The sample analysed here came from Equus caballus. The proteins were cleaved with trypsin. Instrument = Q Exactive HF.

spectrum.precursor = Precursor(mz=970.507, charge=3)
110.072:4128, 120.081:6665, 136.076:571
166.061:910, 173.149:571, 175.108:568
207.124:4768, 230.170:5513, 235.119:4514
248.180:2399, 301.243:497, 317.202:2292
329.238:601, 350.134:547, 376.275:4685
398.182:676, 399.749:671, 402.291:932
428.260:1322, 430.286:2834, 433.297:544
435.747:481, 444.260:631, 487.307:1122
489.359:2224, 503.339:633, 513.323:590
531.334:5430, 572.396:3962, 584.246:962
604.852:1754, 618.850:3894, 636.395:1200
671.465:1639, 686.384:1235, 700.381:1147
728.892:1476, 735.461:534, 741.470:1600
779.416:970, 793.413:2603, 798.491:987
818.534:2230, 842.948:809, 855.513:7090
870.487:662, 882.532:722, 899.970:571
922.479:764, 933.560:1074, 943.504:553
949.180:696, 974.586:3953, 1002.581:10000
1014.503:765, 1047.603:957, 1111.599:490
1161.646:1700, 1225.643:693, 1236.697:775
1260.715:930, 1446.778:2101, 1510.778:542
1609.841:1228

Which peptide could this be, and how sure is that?
- (tmt)-SITPLGGFPHYGEVNNDFVM(ox)LK(tmt): confident

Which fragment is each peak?
110.072 is imm(H), 120.081 is imm(F), 136.076 is imm(Y), 207.124 is PH-CO internal, 230.170 is tag ion, 235.119 is PH internal, 317.202 is b1, 350.134 is YGE internal, 376.275 is y1, 398.182 is PHY internal, 402.291 is a2, 430.286 is b2, 489.359 is y2, 503.339 is a3, 513.323 is b3-H2O, 531.334 is b3, 572.396 is y3-CH4SO, 584.246 is PHYGE internal, 618.850 is b10^2+, 636.395 is y3, 671.465 is y4-CH4SO, 700.381 is b11^2+, 728.892 is b12^2+, 735.461 is y4, 741.470 is b5, 793.413 is b13^2+, 798.491 is b6, 818.534 is y5-CH4SO, 842.948 is b14^2+, 855.513 is b7, 882.532 is y5, 899.970 is b15^2+, 933.560 is y6-CH4SO, 949.180 is parent-CH4SO^3+, 974.586 is a8, 1002.581 is b8, 1014.503 is b17^2+, 1047.603 is y7-CH4SO, 1111.599 is y7, 1161.646 is y8-CH4SO, 1225.643 is y8, 1236.697 is b10, 1260.715 is y9-CH4SO, 1446.778 is y11-CH4SO, 1510.778 is y11, 1609.841 is y12-CH4SO

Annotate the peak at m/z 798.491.
At m/z 798.491 the ion is b6, which denotes the first 6 residues (SITPLG), charge 1+.

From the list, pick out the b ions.
b1, b2, b3, b5, b6, b7, b8, b10, b11, b12, b13, b14, b15 and b17.

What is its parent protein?
Ribosomal protein L3 like (RPL3L, A0A3Q2L7C9), residues 323 to 344.

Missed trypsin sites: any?
It has none.